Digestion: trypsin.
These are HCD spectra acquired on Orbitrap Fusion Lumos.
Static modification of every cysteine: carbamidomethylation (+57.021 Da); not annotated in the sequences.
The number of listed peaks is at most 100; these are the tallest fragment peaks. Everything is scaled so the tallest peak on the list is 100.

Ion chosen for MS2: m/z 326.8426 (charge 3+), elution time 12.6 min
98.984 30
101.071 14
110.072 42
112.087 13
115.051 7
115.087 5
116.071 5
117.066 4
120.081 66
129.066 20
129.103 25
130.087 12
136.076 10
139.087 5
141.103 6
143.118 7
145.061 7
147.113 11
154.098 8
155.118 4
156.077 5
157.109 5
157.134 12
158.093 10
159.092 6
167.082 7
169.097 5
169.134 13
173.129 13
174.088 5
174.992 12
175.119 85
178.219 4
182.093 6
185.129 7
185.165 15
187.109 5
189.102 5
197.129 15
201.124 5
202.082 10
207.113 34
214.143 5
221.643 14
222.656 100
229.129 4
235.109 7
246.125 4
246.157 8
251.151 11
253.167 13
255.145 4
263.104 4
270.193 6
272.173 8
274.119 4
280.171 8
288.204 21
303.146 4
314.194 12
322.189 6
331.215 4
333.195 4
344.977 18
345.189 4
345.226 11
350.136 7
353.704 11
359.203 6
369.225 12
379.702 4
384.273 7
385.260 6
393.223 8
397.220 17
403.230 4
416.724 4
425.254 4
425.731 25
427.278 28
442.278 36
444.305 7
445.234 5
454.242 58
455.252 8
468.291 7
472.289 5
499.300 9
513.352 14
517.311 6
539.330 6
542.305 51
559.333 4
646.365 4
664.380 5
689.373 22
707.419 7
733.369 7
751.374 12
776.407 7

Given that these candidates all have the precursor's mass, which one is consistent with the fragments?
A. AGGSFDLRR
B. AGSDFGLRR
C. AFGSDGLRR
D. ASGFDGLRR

A, i.e. AGGSFDLRR.

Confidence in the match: 99%
Assigned peaks:
101.071  a2
112.087  Imm-R-NH3
115.051  GG internal
117.066  GS-CO internal
120.081  Imm-F
129.066  b2
145.061  GS internal
157.109  y1-H2O
158.093  a3
175.119  y1
202.082  GGS internal
207.113  SF-CO internal
214.143  y3-NH3++
222.656  y3++
235.109  SF internal
263.104  FD internal
270.193  LR internal
280.171  y4++
314.194  y2-NH3
345.189  y5-NH3++
350.136  SFD internal
353.704  y5++
397.220  y6++
416.724  y7-H2O++
425.731  y7++
427.278  y3-NH3
444.305  y3
445.234  y8-H2O++
454.242  y8++
542.305  y4-NH3
559.333  y4
689.373  y5-NH3
776.407  y6-NH3